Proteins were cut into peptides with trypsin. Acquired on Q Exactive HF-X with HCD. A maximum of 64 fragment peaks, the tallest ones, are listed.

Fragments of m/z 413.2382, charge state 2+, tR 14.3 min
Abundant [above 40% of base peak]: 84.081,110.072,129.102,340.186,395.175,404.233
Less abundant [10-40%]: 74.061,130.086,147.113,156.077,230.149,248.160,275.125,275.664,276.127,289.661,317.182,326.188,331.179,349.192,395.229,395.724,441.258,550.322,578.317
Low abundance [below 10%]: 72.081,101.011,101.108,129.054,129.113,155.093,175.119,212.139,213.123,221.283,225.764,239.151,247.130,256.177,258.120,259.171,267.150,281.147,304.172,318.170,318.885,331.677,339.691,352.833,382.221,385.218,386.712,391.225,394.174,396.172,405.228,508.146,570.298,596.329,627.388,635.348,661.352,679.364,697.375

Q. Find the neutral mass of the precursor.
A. From (m/z − 1.00728) × 2 we get 824.462 Da.

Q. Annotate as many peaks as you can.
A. immonium V = 72.081; immonium T = 74.061; immonium K-NH3 = 84.081; immonium K = 101.108; immonium H = 110.072; y1-H2O = 129.102; immonium R = 129.113; y1-NH3 = 130.086; y1 = 147.113; y2-H2O = 230.149; b2-NH3 = 239.151; y2 = 248.160; b2 = 256.177; b5-NH3 2+ = 281.147; b5 2+ = 289.661; b6-H2O 2+ = 331.179; b6 2+ = 340.186; y3 = 385.218; p-H2O 2+ = 404.233; b4 = 441.258; a5 = 550.322; y5 = 570.298; b5 = 578.317; b6-H2O = 661.352; b6 = 679.364

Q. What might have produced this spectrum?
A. VRGQHTK
Certainty: 95%

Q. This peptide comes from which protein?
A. Small ribosomal subunit protein uS13 (RPS18, P62269), residues 131 to 137.

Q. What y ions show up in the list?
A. y1, y2, y3 and y5.

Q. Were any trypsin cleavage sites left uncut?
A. It contains 1, located after R2.

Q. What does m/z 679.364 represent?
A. m/z 679.364 is b6: the first 6 residues (VRGQHT), charge 1+.